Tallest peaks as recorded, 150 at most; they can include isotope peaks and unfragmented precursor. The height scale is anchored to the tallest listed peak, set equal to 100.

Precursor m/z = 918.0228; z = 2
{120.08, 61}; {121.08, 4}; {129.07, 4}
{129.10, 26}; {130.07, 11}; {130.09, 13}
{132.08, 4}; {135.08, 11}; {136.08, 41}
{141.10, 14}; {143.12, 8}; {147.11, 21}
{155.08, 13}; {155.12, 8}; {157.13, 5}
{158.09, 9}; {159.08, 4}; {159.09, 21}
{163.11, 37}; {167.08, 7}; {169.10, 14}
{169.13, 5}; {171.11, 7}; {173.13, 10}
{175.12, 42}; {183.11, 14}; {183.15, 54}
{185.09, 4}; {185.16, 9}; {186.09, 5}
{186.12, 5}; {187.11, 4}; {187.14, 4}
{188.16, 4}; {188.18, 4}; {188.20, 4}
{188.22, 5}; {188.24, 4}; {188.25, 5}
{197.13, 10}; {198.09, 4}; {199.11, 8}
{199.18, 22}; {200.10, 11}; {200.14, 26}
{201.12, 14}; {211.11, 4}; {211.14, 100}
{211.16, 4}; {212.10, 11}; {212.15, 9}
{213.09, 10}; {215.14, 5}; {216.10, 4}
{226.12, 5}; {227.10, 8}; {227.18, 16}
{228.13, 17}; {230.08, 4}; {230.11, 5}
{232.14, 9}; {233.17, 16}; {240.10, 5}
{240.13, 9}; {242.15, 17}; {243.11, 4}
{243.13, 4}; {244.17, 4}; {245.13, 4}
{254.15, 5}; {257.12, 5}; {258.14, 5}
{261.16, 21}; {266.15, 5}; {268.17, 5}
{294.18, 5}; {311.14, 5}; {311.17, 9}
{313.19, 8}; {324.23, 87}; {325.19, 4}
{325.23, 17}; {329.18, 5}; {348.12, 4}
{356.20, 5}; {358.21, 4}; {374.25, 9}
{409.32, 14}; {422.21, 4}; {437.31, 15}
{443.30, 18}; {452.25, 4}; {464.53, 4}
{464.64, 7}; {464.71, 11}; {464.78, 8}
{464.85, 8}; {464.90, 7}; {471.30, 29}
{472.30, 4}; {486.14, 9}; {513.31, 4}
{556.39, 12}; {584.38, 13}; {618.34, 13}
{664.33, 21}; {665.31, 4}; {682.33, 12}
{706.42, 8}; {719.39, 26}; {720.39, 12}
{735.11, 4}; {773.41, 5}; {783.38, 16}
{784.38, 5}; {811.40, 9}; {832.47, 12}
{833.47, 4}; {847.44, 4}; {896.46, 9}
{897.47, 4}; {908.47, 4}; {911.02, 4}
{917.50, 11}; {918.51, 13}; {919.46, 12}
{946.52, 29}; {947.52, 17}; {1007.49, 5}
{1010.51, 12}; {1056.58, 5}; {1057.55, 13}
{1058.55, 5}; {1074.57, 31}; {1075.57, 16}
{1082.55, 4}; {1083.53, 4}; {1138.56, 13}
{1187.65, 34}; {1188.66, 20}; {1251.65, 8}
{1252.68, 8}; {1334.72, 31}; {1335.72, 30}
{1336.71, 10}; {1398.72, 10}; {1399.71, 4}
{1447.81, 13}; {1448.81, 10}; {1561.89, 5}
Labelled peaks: 175.12 [y1], 232.14 [y2], 682.33 [y6], 783.38 [y7], 896.46 [y8], 1010.51 [y9], 1138.56 [y10], 1251.65 [y11], 1398.72 [y12], 211.14 [b2], 324.23 [b3], 437.31 [b4], 584.38 [b5], 158.09 [y1-NH3], 618.34 [y6-CH4SO], 665.31 [y6-NH3], 719.39 [y7-CH4SO], 832.47 [y8-CH4SO], 1074.57 [y10-CH4SO], 1187.65 [y11-CH4SO], 1334.72 [y12-CH4SO], 1447.81 [y13-CH4SO], 183.15 [a2], 409.32 [a4], 556.39 [a5], 311.17 [NIT-H2O internal], 329.18 [NIT internal], 356.20 [LQN internal], 374.25 [LLF internal], 471.30 [PLLF internal], 120.08 [F immonium], 121.08 [F immonium iso1], 212.15 [b2 iso1], 325.23 [b3 iso1], 472.30 [PLLF internal iso1], 720.39 [y7-CH4SO iso1], 784.38 [y7 iso1], 833.47 [y8-CH4SO iso1], 897.47 [y8 iso1], 1075.57 [y10-CH4SO iso1], 1188.66 [y11-CH4SO iso1], 1335.72 [y12-CH4SO iso1], 1448.81 [y13-CH4SO iso1]
Top candidate: IPLLFLQNITGFM[+15.9949]VGR (99%)
PTMs: oxidation on M13; Error: +7.4 ppm; Matched intensity: 47%; Backbone bonds with an ion: 11 of 15; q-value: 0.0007; Taxon: Homo sapiens; Observed mass: 1834.031 Da; Residues the ladder does not order: I1-P2, G11-V14

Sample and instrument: The sample originates from Homo sapiens. Tandem affinity purification-mass spectrometry was used to find proteins bound to RIF1, a DNA end-joining factor acting downstream of 53BP1. SFB-tagged endogenous RIF1 (CRISPR knock-in) was purified from soluble and chromatin fractions of 293T cells. Reverse purifications used overexpressed SFB-tagged ASF1A or ASF1B. Conditions of this sample: strain: HEK293T; material: cells; genotype: overexpression of SFB-tagged ASF1A; treatment: bait: SFB-ASF1A; extract: tandem affinity purification. The proteins underwent trypsin digestion. MS/MS on Q Exactive HF, fragmentation by HCD.